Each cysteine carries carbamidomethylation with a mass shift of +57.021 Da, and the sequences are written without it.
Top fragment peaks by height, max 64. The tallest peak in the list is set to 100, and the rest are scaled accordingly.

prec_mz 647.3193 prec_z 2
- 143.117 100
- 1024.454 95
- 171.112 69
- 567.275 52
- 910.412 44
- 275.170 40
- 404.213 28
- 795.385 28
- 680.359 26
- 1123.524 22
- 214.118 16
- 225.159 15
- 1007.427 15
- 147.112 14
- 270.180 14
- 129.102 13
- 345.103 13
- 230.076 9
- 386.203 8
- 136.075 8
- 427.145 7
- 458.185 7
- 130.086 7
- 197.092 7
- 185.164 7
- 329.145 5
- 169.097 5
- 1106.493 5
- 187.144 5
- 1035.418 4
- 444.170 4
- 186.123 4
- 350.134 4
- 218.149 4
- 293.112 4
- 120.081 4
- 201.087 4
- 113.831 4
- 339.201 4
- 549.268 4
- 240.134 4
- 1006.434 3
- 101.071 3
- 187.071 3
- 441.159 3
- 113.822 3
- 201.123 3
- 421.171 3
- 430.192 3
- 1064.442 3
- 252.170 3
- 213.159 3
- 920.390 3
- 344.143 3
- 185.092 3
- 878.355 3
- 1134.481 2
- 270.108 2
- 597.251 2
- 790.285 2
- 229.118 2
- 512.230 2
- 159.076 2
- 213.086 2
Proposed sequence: GLVNDDIYEGAK
Confidence: near certain, 99%
Also possible: nothing close
Chemical formula: C56H88N14O21
Protein's organism: Dictyostelium discoideum
Fragment matches: 129.102 [y1-H2O] | 130.086 [y1-NH3] | 136.075 [imm. Y] | 143.117 [a2] | 147.112 [y1] | 159.076 [int. EG-CO] | 171.112 [b2] | 185.164 [int. LV-CO] | 186.123 [int. VN-CO] | 187.071 [int. EG] | 201.123 [y2-NH3] | 213.159 [int. LV] | 214.118 [int. VN] | 218.149 [y2] | 229.118 [int. DI] | 230.076 [int. ND] | 252.170 [b3-H2O] | 270.180 [b3] | 275.170 [y3] | 293.112 [int. YE] | 329.145 [int. VND] | 344.143 [int. DDI] | 345.103 [int. NDD] | 350.134 [int. YEG] | 386.203 [y4-H2O] | 404.213 [y4] | 421.171 [int. YEGA] | 444.170 [int. VNDD] | 458.185 [int. NDDI] | 549.268 [y5-H2O] | 567.275 [y5] | 597.251 [b6-NH3] | 680.359 [y6] | 795.385 [y7] | 910.412 [y8] | 1006.434 [y9-H2O] | 1007.427 [y9-NH3] | 1024.454 [y9] | 1106.493 [y10-NH3] | 1123.524 [y10]

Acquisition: Species listed for the study: Dictyostelium discoideum and Salmonella enterica subsp. enterica serovar Typhimurium str. 14028S. The study asks how the Salmonella Typhimurium effectors SopB and SifA remodel the Salmonella-containing vacuole in the amoeba Dictyostelium discoideum. Fractions enriched in the vacuoles were isolated from amoebae infected with wild-type, sopB or sifA bacteria and analysed by gel-fractionated shotgun proteomics. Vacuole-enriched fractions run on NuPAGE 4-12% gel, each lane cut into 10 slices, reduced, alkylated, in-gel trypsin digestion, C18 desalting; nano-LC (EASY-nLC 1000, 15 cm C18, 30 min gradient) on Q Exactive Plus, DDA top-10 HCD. Conditions of this sample: fraction: gel slice 7. Peptides were produced with trypsin as the protease. The experiment used HCD for fragmentation.